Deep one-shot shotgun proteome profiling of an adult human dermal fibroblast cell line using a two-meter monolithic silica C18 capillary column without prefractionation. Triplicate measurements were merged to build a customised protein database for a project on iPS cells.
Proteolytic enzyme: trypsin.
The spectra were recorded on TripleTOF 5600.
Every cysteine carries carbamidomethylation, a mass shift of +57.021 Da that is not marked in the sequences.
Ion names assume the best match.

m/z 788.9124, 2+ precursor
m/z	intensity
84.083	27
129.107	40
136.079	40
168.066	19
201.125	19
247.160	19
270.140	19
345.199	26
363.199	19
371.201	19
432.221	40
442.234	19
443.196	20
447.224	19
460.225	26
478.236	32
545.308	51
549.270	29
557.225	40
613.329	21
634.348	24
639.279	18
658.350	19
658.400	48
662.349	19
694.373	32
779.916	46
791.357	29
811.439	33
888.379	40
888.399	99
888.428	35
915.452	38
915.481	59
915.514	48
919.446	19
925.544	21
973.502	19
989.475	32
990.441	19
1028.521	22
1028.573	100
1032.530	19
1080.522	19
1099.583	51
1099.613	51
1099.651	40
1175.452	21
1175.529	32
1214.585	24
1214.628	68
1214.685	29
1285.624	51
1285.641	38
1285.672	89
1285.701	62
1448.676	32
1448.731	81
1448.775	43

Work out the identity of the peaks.
1028.573 [y8]; 1285.672 [y11]; 1448.731 [y12]; 1214.628 [y10]; 915.481 [y7]; 1099.613 [y9]; 545.308 [y4]; 658.400 [y5]; 779.916 [precursor-H2O²⁺]; 432.221 [y3]; 478.236 [b4]; 549.270 [b5]; 460.225 [b8²⁺]; 634.348 [y11-H2O²⁺]; 363.199 [b3]; 662.349 [b6]; 919.446 [b8]; 1032.530 [b9]

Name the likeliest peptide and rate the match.
KYADALQEIIQER 99%

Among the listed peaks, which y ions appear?
y3, y4, y5, y7, y8, y9, y10, y11 and y12.

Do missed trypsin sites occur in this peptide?
Missed sites: 1, after K1.

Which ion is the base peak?
m/z 1028.573 is labelled y8, which refers to the last 8 residues (LQEIIQER), charge 1+.

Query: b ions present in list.
b3, b4, b5, b6, b8 and b9.